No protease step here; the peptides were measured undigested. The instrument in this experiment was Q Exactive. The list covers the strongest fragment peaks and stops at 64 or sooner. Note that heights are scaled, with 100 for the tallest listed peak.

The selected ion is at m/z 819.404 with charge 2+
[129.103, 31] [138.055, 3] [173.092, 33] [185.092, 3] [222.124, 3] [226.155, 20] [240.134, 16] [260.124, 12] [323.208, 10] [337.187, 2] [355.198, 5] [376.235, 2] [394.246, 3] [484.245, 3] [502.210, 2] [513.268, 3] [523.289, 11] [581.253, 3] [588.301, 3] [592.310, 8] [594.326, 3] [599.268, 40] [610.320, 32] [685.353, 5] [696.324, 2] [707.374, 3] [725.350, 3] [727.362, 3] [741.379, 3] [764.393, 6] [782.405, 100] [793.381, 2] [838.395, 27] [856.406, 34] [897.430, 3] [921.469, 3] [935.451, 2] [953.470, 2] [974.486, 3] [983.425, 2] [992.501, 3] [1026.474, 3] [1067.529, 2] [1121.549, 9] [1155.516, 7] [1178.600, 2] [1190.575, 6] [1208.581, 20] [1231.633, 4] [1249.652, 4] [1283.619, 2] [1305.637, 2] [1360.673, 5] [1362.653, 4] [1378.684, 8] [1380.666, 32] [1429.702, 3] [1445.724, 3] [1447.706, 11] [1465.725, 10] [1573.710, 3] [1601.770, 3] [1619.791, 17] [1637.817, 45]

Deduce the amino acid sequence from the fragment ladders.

Since the precursor at m/z 819.404 has charge 2+, its neutral mass is 1636.793 Da.

y ions, from the C-terminus, starting at water plus a proton (19.018):
y2 173.092: +154.074 = a mass that would fit G + P
y3 260.124: +87.032 = S
y 588.301: +328.177 = residues left unassigned
y 685.353: +97.052 = P
y 782.405: +97.052 = P
y 897.430: +115.025 = D
y 1026.474: +129.044 = E
y 1155.516: +129.042 = E
y 1283.619: +128.103 = K
y 1380.666: +97.047 = P
Difference between MH+ and the last y ion: 257.13 = a mass that would fit A + W, or E + K, or R + T

b series (read from the N-terminus; start 1.007, a proton):
b 355.198: +354.191 = residues left unassigned
b 741.379: +386.181 = residues left unassigned
b 856.406: +115.027 = D
b 1178.600: +322.194 = residues left unassigned
b 1249.652: +71.052 = A
b 1378.684: +129.032 = E
b 1465.725: +87.041 = S
Delta mass, final b ion to full peptide (MH+ minus water): 154.07 = a mass that would fit G + P

From b 1178.600, y 588.301 and the neutral mass: 128.09 = K

Result: {257.13}PKEEDPPKAES{154.074}, incomplete where a mass is shown.

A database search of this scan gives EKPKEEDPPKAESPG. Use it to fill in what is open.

The gap of 257.13 is EK, calculated 257.138.
The gap of 154.074 is PG, calculated 154.074.
The peptide's calculated mass is 1636.794 Da.

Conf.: 99%
Annotated peaks: 782.41 [y8], 599.27 [int(PKEED)], 856.41 [b7], 173.09 [y2], 610.32 [int(PPKAES)], 1380.67 [y13], 838.40 [b7-H2O], 226.16 [int(KP)], 240.13 [b2-H2O], 260.12 [y3], 1447.71 [b13-H2O], 523.29 [int(PPKAE)], 1465.73 [b13], 323.21 [int(PPK)], 1378.68 [b12], 1155.52 [y11], 764.39 [y8-H2O], 685.35 [y7], 355.20 [b3], 1360.67 [b12-H2O], 1249.65 [b11], 1362.65 [y13-H2O], 1231.63 [b11-H2O], 588.30 [y6], 594.33 [b5-H2O], 741.38 [b6], 897.43 [y9], 513.27 [int(PKAES)], 185.09 [int(SP)], 1026.47 [y10], 394.25 [int(PPKA)], 1283.62 [y12], 696.32 [int(PKEEDP)], 935.45 [b8-H2O], 1178.60 [b10], 337.19 [b3-H2O]